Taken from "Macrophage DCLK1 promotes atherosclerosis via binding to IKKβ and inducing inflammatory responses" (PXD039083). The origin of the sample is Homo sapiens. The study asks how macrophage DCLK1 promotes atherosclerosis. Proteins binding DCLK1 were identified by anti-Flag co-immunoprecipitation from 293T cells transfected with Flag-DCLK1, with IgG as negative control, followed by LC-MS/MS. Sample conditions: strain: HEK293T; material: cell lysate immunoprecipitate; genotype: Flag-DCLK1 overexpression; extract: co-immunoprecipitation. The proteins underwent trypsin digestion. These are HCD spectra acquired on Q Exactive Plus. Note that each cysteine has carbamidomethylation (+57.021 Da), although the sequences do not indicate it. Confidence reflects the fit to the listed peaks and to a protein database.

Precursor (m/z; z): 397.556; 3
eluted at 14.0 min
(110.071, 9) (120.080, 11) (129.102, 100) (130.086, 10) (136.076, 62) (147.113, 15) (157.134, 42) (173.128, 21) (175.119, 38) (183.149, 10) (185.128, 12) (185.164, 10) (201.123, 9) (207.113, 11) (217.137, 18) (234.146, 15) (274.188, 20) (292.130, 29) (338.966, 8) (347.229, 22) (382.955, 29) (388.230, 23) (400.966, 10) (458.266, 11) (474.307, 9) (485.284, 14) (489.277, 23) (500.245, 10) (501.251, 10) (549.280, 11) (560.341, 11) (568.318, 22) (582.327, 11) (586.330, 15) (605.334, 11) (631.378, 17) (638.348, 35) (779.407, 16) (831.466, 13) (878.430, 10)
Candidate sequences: {"ALKYEPTNVR": "confident, 99%"}
Modified residues: none
Elemental formula: C53H87N15O16
Theoretical neutral mass: 1189.6455 Da
Intensity explained: 35%
Backbone bonds with an ion: 7 of 9
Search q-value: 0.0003
Species: Homo sapiens
Residues whose order the peaks leave open: A1-L2, Y4-E5
Peaks accounted for:
mz,ion
136.076,Imm-Y
157.134,a2+
175.119,y1+
185.128,b2+
274.188,y2+
388.230,y3+
489.277,y4+
568.318,y5-H2O+
586.330,y5+
605.334,b5+
878.430,y7+